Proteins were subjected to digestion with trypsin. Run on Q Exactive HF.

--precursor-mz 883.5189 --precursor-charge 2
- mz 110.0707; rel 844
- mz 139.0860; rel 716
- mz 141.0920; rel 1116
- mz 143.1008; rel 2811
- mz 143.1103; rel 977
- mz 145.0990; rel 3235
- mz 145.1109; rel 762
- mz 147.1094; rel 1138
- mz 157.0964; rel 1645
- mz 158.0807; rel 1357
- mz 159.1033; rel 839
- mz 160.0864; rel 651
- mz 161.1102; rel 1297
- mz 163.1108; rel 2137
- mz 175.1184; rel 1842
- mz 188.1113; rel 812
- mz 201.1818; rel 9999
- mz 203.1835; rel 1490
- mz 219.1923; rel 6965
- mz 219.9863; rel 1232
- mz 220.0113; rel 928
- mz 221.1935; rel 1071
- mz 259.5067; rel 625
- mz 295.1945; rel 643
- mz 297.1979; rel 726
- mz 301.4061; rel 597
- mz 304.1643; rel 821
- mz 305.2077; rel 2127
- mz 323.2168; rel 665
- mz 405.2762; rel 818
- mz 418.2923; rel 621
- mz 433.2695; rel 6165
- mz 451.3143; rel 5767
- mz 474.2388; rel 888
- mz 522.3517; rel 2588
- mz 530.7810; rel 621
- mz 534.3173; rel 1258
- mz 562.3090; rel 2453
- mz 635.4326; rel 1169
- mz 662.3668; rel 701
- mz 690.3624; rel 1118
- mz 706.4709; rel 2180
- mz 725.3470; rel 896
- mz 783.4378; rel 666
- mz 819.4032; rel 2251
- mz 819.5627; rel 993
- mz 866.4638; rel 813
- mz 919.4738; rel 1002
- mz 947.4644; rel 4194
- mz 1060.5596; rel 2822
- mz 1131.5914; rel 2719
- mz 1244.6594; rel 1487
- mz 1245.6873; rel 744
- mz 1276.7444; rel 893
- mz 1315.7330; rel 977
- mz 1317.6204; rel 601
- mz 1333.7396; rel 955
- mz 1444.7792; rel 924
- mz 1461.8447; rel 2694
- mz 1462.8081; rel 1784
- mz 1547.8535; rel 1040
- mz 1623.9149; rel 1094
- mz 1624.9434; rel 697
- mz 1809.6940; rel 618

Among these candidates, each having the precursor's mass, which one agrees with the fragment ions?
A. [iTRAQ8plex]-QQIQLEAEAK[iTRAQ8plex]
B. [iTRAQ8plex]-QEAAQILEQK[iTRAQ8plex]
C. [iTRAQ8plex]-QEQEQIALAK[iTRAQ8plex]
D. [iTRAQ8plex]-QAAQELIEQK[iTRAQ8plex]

C

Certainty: almost certain, 99%
Ions assigned:
305.2077: tag ion
405.2762: a1
433.2695: b1
451.3143: y1
522.3517: y2
534.3173: a2
562.3090: b2
635.4326: y3
662.3668: a3
690.3624: b3
706.4709: y4
819.4032: b4
819.5627: y5
919.4738: a5
947.4644: b5
1060.5596: b6
1131.5914: b7
1244.6594: b8
1315.7330: b9
1333.7396: y9